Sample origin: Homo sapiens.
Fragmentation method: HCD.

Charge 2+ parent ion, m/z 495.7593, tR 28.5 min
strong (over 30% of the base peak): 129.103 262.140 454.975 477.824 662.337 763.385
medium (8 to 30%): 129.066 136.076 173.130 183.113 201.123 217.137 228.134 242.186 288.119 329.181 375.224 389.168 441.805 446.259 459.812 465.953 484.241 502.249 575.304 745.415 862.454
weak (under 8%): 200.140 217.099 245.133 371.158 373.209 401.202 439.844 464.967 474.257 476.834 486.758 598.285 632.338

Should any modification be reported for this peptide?
Modifications to report: none.

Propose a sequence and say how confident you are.
GAVTSEALKD
Estimated probability: 99%

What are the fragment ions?
763.385 = y7, 662.337 = y6, 262.140 = y2, 862.454 = y8, 228.134 = b3, 183.113 = int VT-18, 201.123 = int VT, 389.168 = int TSEA, 288.119 = int SEA, 446.259 = y4, 329.181 = b4, 173.130 = int VT-28, 129.066 = b2, 375.224 = y3, 242.186 = int LK, 575.304 = y5, 401.202 = int SEAL, 486.758 = p-18^2, 598.285 = b7-18, 200.140 = a3

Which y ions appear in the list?
y2, y3, y4, y5, y6, y7 and y8.

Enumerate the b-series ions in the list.
b2, b3 and b4.

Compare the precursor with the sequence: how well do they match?
That is an error of +1.1 ppm, since the calculated m/z is 495.7587.